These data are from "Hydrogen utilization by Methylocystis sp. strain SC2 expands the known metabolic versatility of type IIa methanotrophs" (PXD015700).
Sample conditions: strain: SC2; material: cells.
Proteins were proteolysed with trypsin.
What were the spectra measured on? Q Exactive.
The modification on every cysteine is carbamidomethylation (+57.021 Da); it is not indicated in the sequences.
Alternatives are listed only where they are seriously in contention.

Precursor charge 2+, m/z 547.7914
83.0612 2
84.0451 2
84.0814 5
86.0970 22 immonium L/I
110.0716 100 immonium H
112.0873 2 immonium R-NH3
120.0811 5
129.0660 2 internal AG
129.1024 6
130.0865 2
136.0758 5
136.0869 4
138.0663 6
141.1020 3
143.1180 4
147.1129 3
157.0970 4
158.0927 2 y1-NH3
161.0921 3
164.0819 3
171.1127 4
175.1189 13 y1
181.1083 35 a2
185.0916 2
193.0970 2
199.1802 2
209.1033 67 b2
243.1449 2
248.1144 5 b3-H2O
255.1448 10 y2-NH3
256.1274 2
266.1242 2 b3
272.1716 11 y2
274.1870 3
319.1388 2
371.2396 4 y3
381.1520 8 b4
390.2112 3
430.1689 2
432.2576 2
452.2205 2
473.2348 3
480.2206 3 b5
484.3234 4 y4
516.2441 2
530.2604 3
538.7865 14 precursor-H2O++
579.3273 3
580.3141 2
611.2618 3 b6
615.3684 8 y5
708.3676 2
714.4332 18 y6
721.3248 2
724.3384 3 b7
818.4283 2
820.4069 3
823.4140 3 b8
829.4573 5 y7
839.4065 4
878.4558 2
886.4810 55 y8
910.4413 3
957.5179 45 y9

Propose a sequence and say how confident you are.
1. HAGDVMLVPR (0.99)
Likely also present: SPAMQEIYR [z=2] - b2 185.0916, b3 256.1274, y5 708.3676, y6 839.4065, y7 910.4413